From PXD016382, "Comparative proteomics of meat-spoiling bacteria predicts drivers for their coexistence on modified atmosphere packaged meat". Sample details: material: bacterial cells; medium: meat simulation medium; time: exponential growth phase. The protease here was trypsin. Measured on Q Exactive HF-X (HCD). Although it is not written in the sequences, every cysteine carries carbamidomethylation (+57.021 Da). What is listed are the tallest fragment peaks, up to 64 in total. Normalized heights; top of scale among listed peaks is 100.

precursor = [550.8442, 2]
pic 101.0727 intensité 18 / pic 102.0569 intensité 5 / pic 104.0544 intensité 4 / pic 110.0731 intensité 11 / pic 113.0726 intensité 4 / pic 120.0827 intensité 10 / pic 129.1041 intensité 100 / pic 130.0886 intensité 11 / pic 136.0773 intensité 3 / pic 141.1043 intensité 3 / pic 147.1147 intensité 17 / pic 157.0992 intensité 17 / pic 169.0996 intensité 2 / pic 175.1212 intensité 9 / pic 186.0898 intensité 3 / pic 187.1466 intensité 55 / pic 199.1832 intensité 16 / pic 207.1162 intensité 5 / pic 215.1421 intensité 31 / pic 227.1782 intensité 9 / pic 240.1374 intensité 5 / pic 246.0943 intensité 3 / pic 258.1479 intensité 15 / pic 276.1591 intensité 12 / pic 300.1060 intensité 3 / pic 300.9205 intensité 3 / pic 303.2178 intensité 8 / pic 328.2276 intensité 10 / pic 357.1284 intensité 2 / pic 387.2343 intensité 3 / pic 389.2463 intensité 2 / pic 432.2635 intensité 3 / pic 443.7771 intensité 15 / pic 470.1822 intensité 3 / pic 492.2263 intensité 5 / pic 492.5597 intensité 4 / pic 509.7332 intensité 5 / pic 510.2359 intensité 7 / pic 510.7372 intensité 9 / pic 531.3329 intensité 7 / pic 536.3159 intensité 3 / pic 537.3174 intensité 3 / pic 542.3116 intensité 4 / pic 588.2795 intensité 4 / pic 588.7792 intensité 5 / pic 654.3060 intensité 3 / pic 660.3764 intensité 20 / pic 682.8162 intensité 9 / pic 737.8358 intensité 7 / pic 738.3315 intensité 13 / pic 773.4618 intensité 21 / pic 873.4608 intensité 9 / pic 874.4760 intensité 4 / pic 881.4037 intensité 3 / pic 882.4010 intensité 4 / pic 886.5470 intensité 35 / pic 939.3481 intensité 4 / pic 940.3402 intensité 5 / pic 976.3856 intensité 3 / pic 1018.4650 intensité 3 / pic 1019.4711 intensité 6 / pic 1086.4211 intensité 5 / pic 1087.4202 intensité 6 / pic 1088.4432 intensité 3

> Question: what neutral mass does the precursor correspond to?
The calculation (m/z − 1.00728) × 2 returns 1099.674 Da.

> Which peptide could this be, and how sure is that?
TILLEVEKR, 99%

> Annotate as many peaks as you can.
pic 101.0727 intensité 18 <?> / pic 102.0569 intensité 5 <Imm-E> / pic 104.0544 intensité 4 <?> / pic 110.0731 intensité 11 <?> / pic 113.0726 intensité 4 <?> / pic 120.0827 intensité 10 <?> / pic 129.1041 intensité 100 <?> / pic 130.0886 intensité 11 <?> / pic 136.0773 intensité 3 <?> / pic 141.1043 intensité 3 <?> / pic 147.1147 intensité 17 <?> / pic 157.0992 intensité 17 <?> / pic 169.0996 intensité 2 <?> / pic 175.1212 intensité 9 <y1> / pic 186.0898 intensité 3 <?> / pic 187.1466 intensité 55 <a2> / pic 199.1832 intensité 16 <?> / pic 207.1162 intensité 5 <?> / pic 215.1421 intensité 31 <b2> / pic 227.1782 intensité 9 <?> / pic 240.1374 intensité 5 <?> / pic 246.0943 intensité 3 <?> / pic 258.1479 intensité 15 <?> / pic 276.1591 intensité 12 <?> / pic 300.1060 intensité 3 <?> / pic 300.9205 intensité 3 <?> / pic 303.2178 intensité 8 <y2> / pic 328.2276 intensité 10 <b3> / pic 357.1284 intensité 2 <?> / pic 387.2343 intensité 3 <y6++> / pic 389.2463 intensité 2 <?> / pic 432.2635 intensité 3 <y3> / pic 443.7771 intensité 15 <y7++> / pic 470.1822 intensité 3 <?> / pic 492.2263 intensité 5 <?> / pic 492.5597 intensité 4 <?> / pic 509.7332 intensité 5 <?> / pic 510.2359 intensité 7 <?> / pic 510.7372 intensité 9 <?> / pic 531.3329 intensité 7 <y4> / pic 536.3159 intensité 3 <?> / pic 537.3174 intensité 3 <?> / pic 542.3116 intensité 4 <?> / pic 588.2795 intensité 4 <?> / pic 588.7792 intensité 5 <?> / pic 654.3060 intensité 3 <?> / pic 660.3764 intensité 20 <y5> / pic 682.8162 intensité 9 <?> / pic 737.8358 intensité 7 <?> / pic 738.3315 intensité 13 <?> / pic 773.4618 intensité 21 <y6> / pic 873.4608 intensité 9 <?> / pic 874.4760 intensité 4 <?> / pic 881.4037 intensité 3 <?> / pic 882.4010 intensité 4 <?> / pic 886.5470 intensité 35 <y7> / pic 939.3481 intensité 4 <?> / pic 940.3402 intensité 5 <?> / pic 976.3856 intensité 3 <?> / pic 1018.4650 intensité 3 <?> / pic 1019.4711 intensité 6 <?> / pic 1086.4211 intensité 5 <?> / pic 1087.4202 intensité 6 <?> / pic 1088.4432 intensité 3 <?>

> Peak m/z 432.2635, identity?
The peak at m/z 432.2635 comes from y3, that is, the last 3 residues (EKR), charge 1+.

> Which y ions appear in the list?
y1, y2, y3, y4, y5, y6 and y7.